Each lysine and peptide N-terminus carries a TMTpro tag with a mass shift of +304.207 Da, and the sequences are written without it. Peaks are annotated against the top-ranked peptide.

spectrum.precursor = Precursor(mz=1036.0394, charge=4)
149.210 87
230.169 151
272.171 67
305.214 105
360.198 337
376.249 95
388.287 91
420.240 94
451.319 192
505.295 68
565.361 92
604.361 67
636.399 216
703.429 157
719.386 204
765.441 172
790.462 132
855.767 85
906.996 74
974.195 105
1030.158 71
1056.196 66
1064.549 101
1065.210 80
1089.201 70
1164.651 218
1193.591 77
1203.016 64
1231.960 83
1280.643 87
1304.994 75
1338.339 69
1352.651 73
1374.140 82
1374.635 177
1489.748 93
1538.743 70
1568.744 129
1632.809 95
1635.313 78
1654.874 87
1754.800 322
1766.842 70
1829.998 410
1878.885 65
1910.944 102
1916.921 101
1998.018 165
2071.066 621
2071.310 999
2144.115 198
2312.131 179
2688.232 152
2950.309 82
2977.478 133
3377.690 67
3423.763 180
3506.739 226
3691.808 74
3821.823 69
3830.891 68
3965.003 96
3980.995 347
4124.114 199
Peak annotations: 451.319 y1 | 565.361 y2 | 636.399 y3 | 765.441 y4 | 1164.651 y9 | 1829.998 y15 | 2144.115 y18 | 376.249 b1 | 505.295 b2 | 604.361 b3 | 719.386 b4 | 1654.874 b10 | 1998.018 b13 | 2312.131 b16 | 855.767 b18³⁺ | 2977.478 b22 | 906.996 y15-NH3²⁺ | 2071.066 precursor²⁺ | 790.462 internal EKVE | 305.214 whole tag
Suggested sequence: AEVDTESGEKVEDQGEPRPSLDAGSAIEANK [good, 90%]
Mods: only the fixed ones; Elemental formula: C156[13C]21H289N41[15N]6O65; Monoisotopic mass: 4140.1280 Da; Bonds covered: 13 of 30; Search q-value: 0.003; Source protein: Isoform 2 of Sarcalumenin (Srl, Q7TQ48-1); Organism: Mus musculus; Observed mass: 4140.128 Da

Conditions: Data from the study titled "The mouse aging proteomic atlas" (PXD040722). Sample source (organism): Mus musculus. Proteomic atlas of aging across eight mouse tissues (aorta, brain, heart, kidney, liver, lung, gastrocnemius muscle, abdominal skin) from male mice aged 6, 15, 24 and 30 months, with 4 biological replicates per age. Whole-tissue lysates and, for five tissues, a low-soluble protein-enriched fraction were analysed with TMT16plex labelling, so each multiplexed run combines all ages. The sample: strain: C57BL/6J; genotype: wild type; mixed in run: ages 6, 15, 24 and 30 months. Protein digestion was performed with trypsin. Spectra were acquired on Orbitrap Fusion Lumos.